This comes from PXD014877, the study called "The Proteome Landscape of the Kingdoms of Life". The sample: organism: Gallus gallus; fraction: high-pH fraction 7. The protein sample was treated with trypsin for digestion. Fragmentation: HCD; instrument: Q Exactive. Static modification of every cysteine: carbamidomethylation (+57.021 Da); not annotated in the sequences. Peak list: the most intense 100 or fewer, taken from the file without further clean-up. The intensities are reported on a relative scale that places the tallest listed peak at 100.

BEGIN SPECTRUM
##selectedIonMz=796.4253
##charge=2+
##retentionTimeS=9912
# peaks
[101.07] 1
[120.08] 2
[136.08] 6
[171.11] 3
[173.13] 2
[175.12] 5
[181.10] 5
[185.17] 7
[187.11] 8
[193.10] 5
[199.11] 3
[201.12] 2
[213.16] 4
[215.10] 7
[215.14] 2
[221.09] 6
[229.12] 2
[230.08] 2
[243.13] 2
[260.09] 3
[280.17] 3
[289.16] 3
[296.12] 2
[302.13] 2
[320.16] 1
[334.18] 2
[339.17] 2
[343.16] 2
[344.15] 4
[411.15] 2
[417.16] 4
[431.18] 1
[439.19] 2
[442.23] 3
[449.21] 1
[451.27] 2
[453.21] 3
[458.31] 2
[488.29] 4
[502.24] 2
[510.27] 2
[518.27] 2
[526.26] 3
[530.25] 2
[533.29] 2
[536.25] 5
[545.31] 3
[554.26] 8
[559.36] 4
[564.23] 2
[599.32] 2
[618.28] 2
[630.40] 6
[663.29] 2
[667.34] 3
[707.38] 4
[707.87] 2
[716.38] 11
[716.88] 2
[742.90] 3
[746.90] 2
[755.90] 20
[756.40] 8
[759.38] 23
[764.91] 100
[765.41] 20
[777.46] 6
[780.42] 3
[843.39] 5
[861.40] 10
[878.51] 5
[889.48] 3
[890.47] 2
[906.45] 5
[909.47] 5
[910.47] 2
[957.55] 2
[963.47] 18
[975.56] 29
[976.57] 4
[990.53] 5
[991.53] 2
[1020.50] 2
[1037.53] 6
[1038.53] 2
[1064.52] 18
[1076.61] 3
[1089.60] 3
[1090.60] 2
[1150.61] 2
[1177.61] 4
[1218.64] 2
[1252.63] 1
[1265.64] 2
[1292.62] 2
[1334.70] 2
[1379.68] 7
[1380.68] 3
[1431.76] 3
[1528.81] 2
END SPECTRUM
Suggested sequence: LVNDLQELTDLYR 0.90
Mods: none
Elemental formula: C70H114N18O24
Calculated mass: 1590.8253 Da
Error: +6.7 ppm
Cleavages seen: 9 of 12
Protein: Kinetochore associated 1 (KNTC1, A0A8V1A857)
Stretches of unproven order: L1-V2, T9-D10, L11-Y12
What each peak is:
imm Q: 101.07
imm Y: 136.08
y1: 175.12
a2: 185.17
b2: 213.16
b4: 442.23
y3: 451.27
y8-H2O²⁺: 510.27
y5: 667.34
y6: 780.42
y7: 909.47
y7+i: 910.47
y8-NH3: 1020.50
y8: 1037.53
y8+i: 1038.53
y9: 1150.61
y10: 1265.64
y11: 1379.68
y11+i: 1380.68
Probably co-isolated: DVSDLTGFPEMLGGR/2 at m/z 797.38, with b2 215.10, y3 289.16, b3 302.13, b5 530.25, y5 533.29, y7 759.38, y8 906.45, y9 963.47, y10 1064.52, y11 1177.61, y12 1292.62